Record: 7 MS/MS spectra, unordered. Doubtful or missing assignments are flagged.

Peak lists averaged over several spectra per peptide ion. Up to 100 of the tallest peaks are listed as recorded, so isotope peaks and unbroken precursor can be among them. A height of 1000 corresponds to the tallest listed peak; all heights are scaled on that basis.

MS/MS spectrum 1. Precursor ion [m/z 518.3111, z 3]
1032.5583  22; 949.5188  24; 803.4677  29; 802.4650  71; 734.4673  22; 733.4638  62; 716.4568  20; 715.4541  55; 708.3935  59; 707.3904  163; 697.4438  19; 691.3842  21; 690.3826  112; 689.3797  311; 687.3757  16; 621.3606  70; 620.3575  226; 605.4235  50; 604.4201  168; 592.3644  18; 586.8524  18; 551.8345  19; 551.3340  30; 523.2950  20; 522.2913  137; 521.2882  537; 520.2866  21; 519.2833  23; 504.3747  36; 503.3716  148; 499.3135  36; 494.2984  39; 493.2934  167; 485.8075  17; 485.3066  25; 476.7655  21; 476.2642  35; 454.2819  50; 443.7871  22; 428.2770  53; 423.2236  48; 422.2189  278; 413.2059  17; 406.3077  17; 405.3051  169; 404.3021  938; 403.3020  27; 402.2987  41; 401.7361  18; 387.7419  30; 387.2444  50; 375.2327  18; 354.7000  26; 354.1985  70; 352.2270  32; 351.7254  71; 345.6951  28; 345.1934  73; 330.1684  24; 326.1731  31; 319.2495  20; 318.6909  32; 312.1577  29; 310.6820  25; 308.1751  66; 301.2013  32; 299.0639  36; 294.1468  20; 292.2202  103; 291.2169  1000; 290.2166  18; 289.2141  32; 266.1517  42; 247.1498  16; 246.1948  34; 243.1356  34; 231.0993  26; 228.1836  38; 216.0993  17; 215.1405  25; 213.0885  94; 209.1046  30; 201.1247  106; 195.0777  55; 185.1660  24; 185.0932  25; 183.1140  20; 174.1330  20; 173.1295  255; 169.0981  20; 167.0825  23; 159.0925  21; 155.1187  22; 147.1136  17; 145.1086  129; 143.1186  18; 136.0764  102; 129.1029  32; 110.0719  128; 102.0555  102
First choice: (itraq4)-YNVVSIETVLK(itraq4)
Confidence: 0.99
Labelled peaks: y1 (291.2169) | y2 (404.3021) | b3 (521.2882) | b5-H2O (689.3797) | b2 (422.2189) | int(SI-CO) (173.1295) | b4 (620.3575) | y2 M+1 (405.3051) | y4 (604.4201) | a3 (493.2934) | b5 (707.3904) | y3 (503.3716) | b3 M+1 (522.2913) | tag ion (145.1086) | b5-H2O M+1 (690.3826) | int(SI) (201.1247) | y1 M+1 (292.2202) | immonium Y (136.0764) | immonium E (102.0555) | int(ET-H2O) (213.0885) | b6-H2O (802.4650) | b4 M+1 (621.3606) | b1 (308.1751) | y5 (733.4638) | b5 M+1 (708.3935) | y5-H2O (715.4541) | y4 M+1 (605.4235) | b2 M+1 (423.2236) | a3 M+1 (494.2984) | y3 M+1 (504.3747) | int(IE) (243.1356) | b6-H2O M+1 (803.4677) | int(SIE-H2O) (312.1577) | int(ET) (231.0993) | int(IE-CO) (215.1405) | b7 (949.5188) | int(SIE) (330.1684) | b8-H2O (1032.5583) | y5 M+1 (734.4673) | b5-H2O M+2 (691.3842) | int(SI-H2O) (183.1140) | b3 M+2 (523.2950) | int(SI-CO) M+1 (174.1330) | y5-H2O M+1 (716.4568) | a4 (592.3644) | y2 M+2 (406.3077)

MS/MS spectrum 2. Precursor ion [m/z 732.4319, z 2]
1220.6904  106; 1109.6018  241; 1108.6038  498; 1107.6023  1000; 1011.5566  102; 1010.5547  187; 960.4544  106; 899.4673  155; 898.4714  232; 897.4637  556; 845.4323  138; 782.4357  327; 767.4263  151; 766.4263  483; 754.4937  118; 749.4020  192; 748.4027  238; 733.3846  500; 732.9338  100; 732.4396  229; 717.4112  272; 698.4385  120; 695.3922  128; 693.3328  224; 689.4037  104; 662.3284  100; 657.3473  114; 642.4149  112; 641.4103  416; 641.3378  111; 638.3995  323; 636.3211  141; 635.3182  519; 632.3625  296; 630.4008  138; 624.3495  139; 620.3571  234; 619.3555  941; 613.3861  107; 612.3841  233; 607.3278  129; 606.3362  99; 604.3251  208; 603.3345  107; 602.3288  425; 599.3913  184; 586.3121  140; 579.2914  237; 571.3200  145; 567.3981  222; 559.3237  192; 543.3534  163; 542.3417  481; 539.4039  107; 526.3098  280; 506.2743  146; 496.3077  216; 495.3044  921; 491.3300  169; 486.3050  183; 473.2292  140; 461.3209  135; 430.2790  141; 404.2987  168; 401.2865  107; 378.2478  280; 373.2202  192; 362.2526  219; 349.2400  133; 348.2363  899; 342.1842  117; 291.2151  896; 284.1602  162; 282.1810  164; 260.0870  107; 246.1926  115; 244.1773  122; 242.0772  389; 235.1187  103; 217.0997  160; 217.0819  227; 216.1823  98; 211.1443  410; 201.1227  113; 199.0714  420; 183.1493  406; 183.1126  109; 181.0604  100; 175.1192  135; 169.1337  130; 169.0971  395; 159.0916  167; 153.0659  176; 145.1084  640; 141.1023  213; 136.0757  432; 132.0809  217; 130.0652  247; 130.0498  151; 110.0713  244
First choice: (itraq4)-VLPIMFPALYR
Confidence: 0.99
Labelled peaks: y9 (1107.6023) | y5 (619.3555) | tag ion (145.1084) | y7 (897.4637) | y9 M+1 (1108.6038) | y6 (766.4263) | immonium Y (136.0757) | y5-NH3 (602.3288) | y9 M+2 (1109.6018) | y5 M+1 (620.3571) | y7 M+1 (898.4714) | parent(2+) (732.4396) | b4 (567.3981) | y8 (1010.5547) | int(PAL) (282.1810) | y7 M+2 (899.4673) | y6 M+1 (767.4263) | int(PIMFP) (586.3121) | y1 (175.1192) | b1 (244.1773) | b5 (698.4385) | int(PIM) (342.1842) | int(PIMFPA) (657.3473) | a4 (539.4039) | y5-NH3 M+1 (603.3345) | y10 (1220.6904) | y8 M+1 (1011.5566) | parent(2+) M+1 (732.9338) | a1 (216.1823)

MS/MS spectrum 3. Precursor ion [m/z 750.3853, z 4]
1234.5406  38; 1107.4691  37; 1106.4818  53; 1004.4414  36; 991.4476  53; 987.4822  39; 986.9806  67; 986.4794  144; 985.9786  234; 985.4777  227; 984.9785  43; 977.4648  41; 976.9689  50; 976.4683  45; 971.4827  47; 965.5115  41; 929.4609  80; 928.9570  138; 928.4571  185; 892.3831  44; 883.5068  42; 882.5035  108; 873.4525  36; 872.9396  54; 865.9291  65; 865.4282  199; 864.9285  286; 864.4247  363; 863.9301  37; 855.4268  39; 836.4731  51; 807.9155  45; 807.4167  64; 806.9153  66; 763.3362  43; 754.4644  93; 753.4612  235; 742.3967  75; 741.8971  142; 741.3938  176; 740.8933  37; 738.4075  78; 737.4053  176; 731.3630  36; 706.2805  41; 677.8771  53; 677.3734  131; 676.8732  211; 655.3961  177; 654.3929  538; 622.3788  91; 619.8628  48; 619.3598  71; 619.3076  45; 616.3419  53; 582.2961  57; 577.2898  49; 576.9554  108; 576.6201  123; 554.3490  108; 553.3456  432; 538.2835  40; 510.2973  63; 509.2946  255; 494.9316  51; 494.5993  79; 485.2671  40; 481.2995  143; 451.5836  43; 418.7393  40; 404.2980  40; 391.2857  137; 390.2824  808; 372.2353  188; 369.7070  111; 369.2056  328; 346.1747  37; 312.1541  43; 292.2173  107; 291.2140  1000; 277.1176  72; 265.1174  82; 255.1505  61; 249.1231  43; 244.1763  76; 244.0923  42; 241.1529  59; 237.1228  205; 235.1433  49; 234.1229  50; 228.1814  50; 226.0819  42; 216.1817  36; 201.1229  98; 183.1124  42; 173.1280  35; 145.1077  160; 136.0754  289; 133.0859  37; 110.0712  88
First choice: (itraq4)-VQHLDVEK(itraq4)DEMDQNFEVTYVK(itraq4)
Confidence: 0.99
Labelled peaks: y1 (291.2140) | y2 (390.2824) | y4 (654.3929) | y3 (553.3456) | b12(2+) (864.4247) | b5(2+) (369.2056) | immonium Y (136.0754) | b12(2+) M+1 (864.9285) | b3 (509.2946) | y5 (753.4612) | b14(2+) M+1 (985.9786) | b14(2+) (985.4777) | b9(2+) (676.8732) | int(TY-CO) (237.1228) | b12(2+) M+2 (865.4282) | b2 (372.2353) | b13(2+) (928.4571) | y4 M+1 (655.3961) | b5 (737.4053) | b10(2+) (741.3938) | tag ion (145.1077) | b14(2+) M+2 (986.4794) | a3 (481.2995) | b10(2+) M+1 (741.8971) | b13(2+) M+1 (928.9570) | y2 M+1 (391.2857) | b9(2+) M+1 (677.3734) | b12(3+) (576.6201) | b5(2+) M+1 (369.7070) | y6 (882.5035) | y3 M+1 (554.3490) | b12(3+) M+1 (576.9554) | y1 M+1 (292.2173) | int(VT) (201.1229) | y5 M+1 (754.4644) | b4 (622.3788) | immonium H (110.0712) | int(TY) (265.1174) | b13(2+) M+2 (929.4609) | b10(3+) (494.5993) | b5 M+1 (738.4075) | b1 (244.1763) | b10(2+) M+2 (742.3967) | int(FE) (277.1176) | b8(2+) (619.3598) | b14(2+) M+3 (986.9806) | b11(2+) (806.9153) | b12(2+) M+3 (865.9291) | b11(2+) M+1 (807.4167) | b3 M+1 (510.2973) | b3(2+) (255.1505) | int(DVEK(itraq4)) (616.3419) | b9(2+) M+2 (677.8771) | b6 (836.4731) | b10(3+) M+1 (494.9316) | b14-H2O(2+) M+1 (976.9689) | b12(3+) M+2 (577.2898) | b8(2+) M+1 (619.8628) | b13(3+) (619.3076) | b11(2+) M+2 (807.9155) | b14-H2O(2+) (976.4683) | b9(3+) (451.5836) | int(FE-CO) (249.1231) | int(VT-H2O) (183.1124) | y6 M+1 (883.5068) | int(DQ) (244.0923) | b14-H2O(2+) M+2 (977.4648) | b7 (965.5115) | b6(2+) (418.7393) | b11(3+) (538.2835) | b12-H2O(2+) (855.4268) | a1 (216.1817) | int(VT-CO) (173.1280)

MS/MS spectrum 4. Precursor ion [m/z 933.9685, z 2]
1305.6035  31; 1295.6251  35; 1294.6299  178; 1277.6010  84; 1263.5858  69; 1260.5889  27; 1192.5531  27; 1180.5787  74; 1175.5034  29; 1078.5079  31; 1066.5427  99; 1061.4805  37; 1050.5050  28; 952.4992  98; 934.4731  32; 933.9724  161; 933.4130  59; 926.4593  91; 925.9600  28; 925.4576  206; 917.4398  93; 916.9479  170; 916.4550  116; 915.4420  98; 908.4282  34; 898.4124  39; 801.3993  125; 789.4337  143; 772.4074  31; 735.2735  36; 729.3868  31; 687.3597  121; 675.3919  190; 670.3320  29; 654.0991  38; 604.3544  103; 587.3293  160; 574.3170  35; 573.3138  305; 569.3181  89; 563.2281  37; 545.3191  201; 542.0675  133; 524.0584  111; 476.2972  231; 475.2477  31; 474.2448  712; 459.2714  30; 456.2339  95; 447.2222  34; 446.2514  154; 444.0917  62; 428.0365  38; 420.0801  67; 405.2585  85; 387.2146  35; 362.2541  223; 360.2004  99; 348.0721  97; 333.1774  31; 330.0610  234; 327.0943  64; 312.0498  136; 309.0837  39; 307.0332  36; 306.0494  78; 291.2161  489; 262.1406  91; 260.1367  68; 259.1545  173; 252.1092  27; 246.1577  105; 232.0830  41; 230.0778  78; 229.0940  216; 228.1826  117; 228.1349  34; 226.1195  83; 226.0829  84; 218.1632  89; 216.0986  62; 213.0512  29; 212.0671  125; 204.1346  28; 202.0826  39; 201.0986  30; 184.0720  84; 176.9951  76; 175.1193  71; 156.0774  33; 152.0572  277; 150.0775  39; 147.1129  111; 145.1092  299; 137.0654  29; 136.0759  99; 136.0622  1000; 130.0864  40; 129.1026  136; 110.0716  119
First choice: (itraq4)-TNNVNNNYNAQNAK(itraq4)
Confidence: 0.99
Labelled peaks: b3 (474.2448) | y1 (291.2161) | b4 (573.3138) | tag ion (145.1092) | y3 (476.2972) | y2 (362.2541) | int(NN) (229.0940) | parent-NH3(2+) (925.4576) | a4 (545.3191) | y5 (675.3919) | y10 (1294.6299) | parent(2+) (933.9724) | y4-NH3 (587.3293) | a3 (446.2514) | y6 (789.4337) | b6 (801.3993) | b5 (687.3597) | b1 (246.1577) | y4 (604.3544) | b2 (360.2004) | immonium Y (136.0759) | y8 (1066.5427) | b7 (915.4420) | y7 (952.4992) | b3-H2O (456.2339) | a1 (218.1632) | y10-NH3 (1277.6010) | y9 (1180.5787) | b10 (1263.5858) | b7-NH3 (898.4124) | b8-NH3 (1061.4805) | b4 M+1 (574.3170) | y10 M+1 (1295.6251) | parent(2+) M+1 (934.4731) | b3 M+1 (475.2477) | b8 (1078.5079) | y6-NH3 (772.4074) | int(NN-CO) (201.0986) | y3-NH3 (459.2714) | b5-NH3 (670.3320) | parent-NH3(2+) M+1 (925.9600) | a8 (1050.5050) | b9 (1192.5531)

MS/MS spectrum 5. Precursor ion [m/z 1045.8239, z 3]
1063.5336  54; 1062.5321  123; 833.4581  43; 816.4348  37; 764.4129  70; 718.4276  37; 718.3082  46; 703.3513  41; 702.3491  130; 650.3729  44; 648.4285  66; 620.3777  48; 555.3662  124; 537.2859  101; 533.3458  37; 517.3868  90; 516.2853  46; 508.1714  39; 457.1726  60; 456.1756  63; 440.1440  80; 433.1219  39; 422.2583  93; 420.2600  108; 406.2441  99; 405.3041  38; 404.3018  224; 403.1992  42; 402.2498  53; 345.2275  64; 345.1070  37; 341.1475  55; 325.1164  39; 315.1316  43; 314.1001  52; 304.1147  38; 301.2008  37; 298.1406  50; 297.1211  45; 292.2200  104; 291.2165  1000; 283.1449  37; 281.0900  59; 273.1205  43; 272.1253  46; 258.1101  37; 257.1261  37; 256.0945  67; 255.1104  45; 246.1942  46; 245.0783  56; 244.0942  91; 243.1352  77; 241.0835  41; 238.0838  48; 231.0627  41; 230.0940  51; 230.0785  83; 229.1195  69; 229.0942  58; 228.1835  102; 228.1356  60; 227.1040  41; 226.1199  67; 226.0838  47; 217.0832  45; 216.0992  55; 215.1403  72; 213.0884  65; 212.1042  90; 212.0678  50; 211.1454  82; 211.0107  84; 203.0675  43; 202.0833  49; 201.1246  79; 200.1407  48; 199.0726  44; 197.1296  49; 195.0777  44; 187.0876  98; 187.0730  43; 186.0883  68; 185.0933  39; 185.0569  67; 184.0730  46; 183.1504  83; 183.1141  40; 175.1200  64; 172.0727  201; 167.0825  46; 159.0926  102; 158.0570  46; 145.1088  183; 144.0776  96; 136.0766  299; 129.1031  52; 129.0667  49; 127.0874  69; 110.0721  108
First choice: (itraq4)-VTPIYDNDIIEISDEDES(ph)VNLMDK(itraq4)
Confidence: 0.50
Close rivals: (itraq4)-VTPIYDNDIIEIS(ph)DEDESVNLMDK(itraq4) (confidence 0.40)
The fragments leave the site open.
Labelled peaks (top candidate): y1 (291.2165) | immonium Y (136.0766) | tag ion (145.1088) | b4 (555.3662) | b8 (1062.5321) | y1 M+1 (292.2200) | y3 (537.2859) | y2 (406.2441) | y5 (764.4129) | b2 (345.2275) | b8 M+1 (1063.5336) | int(PIYDND) (718.3082) | y4 (650.3729) | b6 (833.4581) | int(YDND) (508.1714) | int(DND) (345.1070) | b5 (718.4276)

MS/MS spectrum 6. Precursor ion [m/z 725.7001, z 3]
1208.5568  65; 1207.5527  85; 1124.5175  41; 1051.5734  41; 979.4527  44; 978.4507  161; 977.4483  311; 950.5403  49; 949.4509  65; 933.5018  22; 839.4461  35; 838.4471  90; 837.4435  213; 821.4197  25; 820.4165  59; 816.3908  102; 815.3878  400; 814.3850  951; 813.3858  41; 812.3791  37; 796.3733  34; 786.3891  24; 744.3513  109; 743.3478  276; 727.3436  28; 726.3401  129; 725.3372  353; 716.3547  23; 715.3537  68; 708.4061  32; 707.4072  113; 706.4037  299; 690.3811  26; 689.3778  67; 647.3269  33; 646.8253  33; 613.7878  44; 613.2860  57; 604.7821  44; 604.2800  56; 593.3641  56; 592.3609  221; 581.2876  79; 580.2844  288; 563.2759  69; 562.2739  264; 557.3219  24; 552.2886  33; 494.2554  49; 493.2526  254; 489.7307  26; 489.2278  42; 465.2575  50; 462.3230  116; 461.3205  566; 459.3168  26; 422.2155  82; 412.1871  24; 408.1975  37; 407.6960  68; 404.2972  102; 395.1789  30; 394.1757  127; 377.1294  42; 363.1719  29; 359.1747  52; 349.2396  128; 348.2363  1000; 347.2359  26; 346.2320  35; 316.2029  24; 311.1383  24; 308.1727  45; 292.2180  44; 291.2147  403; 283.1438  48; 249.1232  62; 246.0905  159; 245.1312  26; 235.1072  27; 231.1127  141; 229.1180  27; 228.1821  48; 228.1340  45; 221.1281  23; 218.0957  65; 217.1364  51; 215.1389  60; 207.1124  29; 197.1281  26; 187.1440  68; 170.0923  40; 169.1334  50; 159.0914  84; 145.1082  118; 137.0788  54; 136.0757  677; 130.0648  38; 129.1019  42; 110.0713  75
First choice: (itraq4)-YNASYAYFTLMNMIGK(itraq4)
Confidence: 0.99
Labelled peaks: y2 (348.2363) | b6 (814.3850) | immonium Y (136.0757) | y3 (461.3205) | y1 (291.2147) | b6 M+1 (815.3878) | b7 (977.4483) | y5 (706.4037) | b4 (580.2844) | b5 (743.3478) | b4-H2O (562.2739) | b3 (493.2526) | y4 (592.3609) | y6 (837.4435) | b7 M+1 (978.4507) | int(MN) (246.0905) | int(FT-H2O) (231.1127) | y2 M+1 (349.2396) | int(YFT-H2O) (394.1757) | tag ion (145.1082) | y3 M+1 (462.3230) | y5 M+1 (707.4072) | b5 M+1 (744.3513) | b6 M+2 (816.3908) | y6 M+1 (838.4471) | b9-H2O (1207.5527) | b2 (422.2155) | b4 M+1 (581.2876) | b4-H2O M+1 (563.2759) | a5 (715.3537) | int(TL-CO) (187.1440) | y5-NH3 (689.3778) | b9-H2O M+1 (1208.5568) | a7 (949.4509) | int(MN-CO) (218.0957) | int(FT) (249.1232) | int(TL) (215.1389) | y6-NH3 (820.4165) | y4 M+1 (593.3641) | immonium Y M+1 (137.0788) | int(LMN) (359.1747) | int(LM-CO) (217.1364) | a3 (465.2575) | b3 M+1 (494.2554) | int(YF-CO) (283.1438) | b1 (308.1727) | b7 M+2 (979.4527) | y1 M+1 (292.2180) | int(MNM) (377.1294) | y8 (1051.5734) | b8 (1124.5175) | y6 M+2 (839.4461) | b6-H2O (796.3733) | a4 (552.2886) | y5 M+2 (708.4061) | int(YFT-H2O) M+1 (395.1789) | int(YA-CO) (207.1124) | int(YA) (235.1072) | int(TL-H2O) (197.1281) | int(LM) (245.1312) | y5-NH3 M+1 (690.3811) | y6-NH3 M+1 (821.4197) | int(YF) (311.1383) | int(YFT) (412.1871) | a6 (786.3891) | a5 M+1 (716.3547) | int(FT-CO) (221.1281) | y7-NH3 (933.5018)

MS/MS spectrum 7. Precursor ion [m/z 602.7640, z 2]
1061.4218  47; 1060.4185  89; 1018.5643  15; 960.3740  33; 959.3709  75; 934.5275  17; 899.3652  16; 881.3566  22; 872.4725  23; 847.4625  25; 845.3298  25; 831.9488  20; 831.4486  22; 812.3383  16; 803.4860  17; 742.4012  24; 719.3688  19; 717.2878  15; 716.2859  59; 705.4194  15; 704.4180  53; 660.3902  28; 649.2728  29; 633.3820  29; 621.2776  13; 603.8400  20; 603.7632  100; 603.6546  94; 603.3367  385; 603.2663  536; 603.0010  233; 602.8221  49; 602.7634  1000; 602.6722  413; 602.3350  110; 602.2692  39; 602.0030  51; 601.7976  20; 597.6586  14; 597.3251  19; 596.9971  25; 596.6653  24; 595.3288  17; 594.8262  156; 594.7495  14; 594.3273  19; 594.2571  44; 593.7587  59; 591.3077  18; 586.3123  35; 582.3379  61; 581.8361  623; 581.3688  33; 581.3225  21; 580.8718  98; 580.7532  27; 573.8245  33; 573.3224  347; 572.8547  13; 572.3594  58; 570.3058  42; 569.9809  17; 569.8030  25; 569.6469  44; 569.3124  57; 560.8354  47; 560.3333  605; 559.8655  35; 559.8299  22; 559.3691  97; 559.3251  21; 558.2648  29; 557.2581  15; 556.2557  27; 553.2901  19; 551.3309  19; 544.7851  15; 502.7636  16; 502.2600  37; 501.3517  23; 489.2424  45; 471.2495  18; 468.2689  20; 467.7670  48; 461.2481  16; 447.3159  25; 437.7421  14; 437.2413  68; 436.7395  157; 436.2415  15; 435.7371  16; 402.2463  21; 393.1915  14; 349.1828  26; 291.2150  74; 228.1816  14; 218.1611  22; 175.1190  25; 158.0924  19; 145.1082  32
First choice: (itraq4)-TNEC(cam)YSMR
Confidence: 0.90
Labelled peaks: parent(2+) (602.7634) | parent(2+) M+1 (603.2663) | parent(2+) M+2 (603.7632) | y7 (959.3709) | parent-H2O(2+) (593.7587) | y5 (716.2859) | b3 (489.2424) | parent-H2O(2+) M+1 (594.2571) | y7 M+1 (960.3740) | tag ion (145.1082) | b4 (649.2728) | y4 (556.2557) | y6 (845.3298) | y1 (175.1190) | b6-H2O (881.3566) | a1 (218.1611) | y1-NH3 (158.0924) | b6 (899.3652) | a3 (461.2481) | b5 (812.3383) | y4 M+1 (557.2581) | y5 M+1 (717.2878) | y3 (393.1915) | parent-H2O(2+) M+2 (594.7495) | a4 (621.2776)

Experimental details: Derived from Plasmodium falciparum. The fragments were produced by HCD.